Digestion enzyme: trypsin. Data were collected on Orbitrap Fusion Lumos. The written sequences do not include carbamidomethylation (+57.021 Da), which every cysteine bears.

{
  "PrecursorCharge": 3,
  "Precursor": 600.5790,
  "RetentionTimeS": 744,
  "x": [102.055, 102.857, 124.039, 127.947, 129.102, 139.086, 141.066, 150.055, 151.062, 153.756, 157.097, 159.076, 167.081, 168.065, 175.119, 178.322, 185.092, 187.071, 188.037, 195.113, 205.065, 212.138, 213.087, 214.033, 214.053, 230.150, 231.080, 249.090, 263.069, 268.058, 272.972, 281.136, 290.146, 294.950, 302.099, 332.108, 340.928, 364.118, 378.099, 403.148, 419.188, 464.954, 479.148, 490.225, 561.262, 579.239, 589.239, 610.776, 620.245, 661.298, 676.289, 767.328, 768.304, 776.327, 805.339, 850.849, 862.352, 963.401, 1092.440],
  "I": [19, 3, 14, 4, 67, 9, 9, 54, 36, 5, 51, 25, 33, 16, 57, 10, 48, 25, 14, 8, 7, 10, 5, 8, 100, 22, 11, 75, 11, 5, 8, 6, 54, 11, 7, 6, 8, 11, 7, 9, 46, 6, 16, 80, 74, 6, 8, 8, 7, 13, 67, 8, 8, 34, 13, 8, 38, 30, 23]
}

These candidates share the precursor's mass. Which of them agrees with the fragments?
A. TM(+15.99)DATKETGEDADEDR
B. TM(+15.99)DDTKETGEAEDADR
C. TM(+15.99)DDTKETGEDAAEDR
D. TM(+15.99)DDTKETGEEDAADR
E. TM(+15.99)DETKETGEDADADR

C, namely TM(+15.99)DDTKETGEDAAEDR.

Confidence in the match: 99%
Annotated peaks: 490.225 is y4, 249.090 is b2, 561.262 is y5, 676.289 is y6, 175.119 is y1, 290.146 is y2, 185.092 is b2-CH4SO, 419.188 is y3, 862.352 is y8, 776.327 is y14^2+, 963.401 is y9, 187.071 is internal-GE, 159.076 is internal-TG, 1092.440 is y10, 230.150 is internal-TK, 102.055 is immonium E, 479.148 is b4, 661.298 is y12^2+, 805.339 is y7, 364.118 is b3, 263.069 is internal-M(+15.99)D, 231.080 is b2-H2O, 212.138 is internal-TK-H2O, 403.148 is internal-TGED, 141.066 is internal-TG-H2O, 767.328 is y14-H2O^2+, 610.776 is y11^2+, 620.245 is b11^2+, 378.099 is internal-M(+15.99)DD, 302.099 is internal-GED, 281.136 is y5^2+, 332.108 is internal-DDT